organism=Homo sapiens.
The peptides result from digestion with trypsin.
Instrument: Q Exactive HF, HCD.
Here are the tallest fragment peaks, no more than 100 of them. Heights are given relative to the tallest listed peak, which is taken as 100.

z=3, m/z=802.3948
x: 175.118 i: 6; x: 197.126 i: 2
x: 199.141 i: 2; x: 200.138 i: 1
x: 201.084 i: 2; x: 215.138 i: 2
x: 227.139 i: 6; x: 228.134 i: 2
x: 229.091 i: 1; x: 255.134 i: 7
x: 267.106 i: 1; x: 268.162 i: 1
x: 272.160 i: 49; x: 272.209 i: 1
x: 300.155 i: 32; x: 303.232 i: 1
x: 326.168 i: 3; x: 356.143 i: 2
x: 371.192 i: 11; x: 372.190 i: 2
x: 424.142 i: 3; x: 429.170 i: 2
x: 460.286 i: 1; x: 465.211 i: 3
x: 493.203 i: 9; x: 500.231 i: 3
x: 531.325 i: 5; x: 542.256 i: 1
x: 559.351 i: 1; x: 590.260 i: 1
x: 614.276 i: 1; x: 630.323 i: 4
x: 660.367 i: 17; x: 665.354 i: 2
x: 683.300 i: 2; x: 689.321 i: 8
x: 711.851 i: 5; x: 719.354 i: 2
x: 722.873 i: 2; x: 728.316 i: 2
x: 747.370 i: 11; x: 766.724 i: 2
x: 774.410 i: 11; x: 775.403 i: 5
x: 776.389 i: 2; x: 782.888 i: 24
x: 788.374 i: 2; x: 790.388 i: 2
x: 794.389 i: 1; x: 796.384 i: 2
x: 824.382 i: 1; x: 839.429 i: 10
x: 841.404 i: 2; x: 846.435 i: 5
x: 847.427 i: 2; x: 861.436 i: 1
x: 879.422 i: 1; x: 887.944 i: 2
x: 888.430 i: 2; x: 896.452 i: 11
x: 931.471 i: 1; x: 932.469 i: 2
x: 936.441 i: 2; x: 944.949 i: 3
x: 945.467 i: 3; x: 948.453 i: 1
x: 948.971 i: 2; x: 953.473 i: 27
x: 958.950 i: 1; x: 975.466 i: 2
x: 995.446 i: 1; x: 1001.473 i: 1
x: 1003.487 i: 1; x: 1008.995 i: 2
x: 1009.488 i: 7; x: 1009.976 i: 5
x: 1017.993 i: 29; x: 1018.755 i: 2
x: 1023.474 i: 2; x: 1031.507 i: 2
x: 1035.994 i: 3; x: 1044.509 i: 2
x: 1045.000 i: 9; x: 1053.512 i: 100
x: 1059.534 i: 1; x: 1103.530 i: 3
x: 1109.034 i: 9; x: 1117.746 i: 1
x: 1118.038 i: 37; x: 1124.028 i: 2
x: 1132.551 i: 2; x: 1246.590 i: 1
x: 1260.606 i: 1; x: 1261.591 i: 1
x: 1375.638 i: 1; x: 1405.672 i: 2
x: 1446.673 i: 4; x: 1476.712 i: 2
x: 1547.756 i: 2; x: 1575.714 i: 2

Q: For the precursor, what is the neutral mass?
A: (m/z − 1.00728) × 3 = 2404.163 Da.

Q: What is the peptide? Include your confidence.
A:
1) (+57.02)-LEAENNLAAYRQEADEATLAR (0.85)

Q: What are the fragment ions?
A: 175.12 [y1], 197.13 [int. TL-H2O], 200.14 [int. NL-CO], 215.14 [int. TL], 228.13 [int. NL], 229.09 [int. NN], 272.16 [a2], 300.16 [b2], 371.19 [b3], 429.17 [int. AENN], 460.29 [y4], 500.23 [b4], 531.33 [y5], 614.28 [b5], 630.32 [y11 2+], 660.37 [y6], 711.85 [y12 2+], 728.32 [b6], 747.37 [y13 2+], 782.89 [y14 2+], 796.38 [prec-H2O 3+], 824.38 [b7-NH3], 839.43 [y15 2+], 841.40 [b7], 846.44 [y8], 887.94 [y16-NH3 2+], 896.45 [y16 2+], 953.47 [y17 2+], 975.47 [y9], 1009.00 [y18-H2O 2+], 1009.49 [y18-NH3 2+], 1017.99 [y18 2+], 1044.51 [y19-H2O 2+], 1045.00 [y19-NH3 2+], 1053.51 [y19 2+], 1103.53 [y10], 1109.03 [y20-H2O 2+], 1118.04 [y20 2+], 1405.67 [y12-NH3], 1476.71 [y13-NH3], 1547.76 [y14-NH3]

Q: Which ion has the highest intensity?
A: m/z 1053.512 corresponds to y19 2+, i.e. the last 19 residues (AENNLAAYRQEADEATLAR), charge 2+.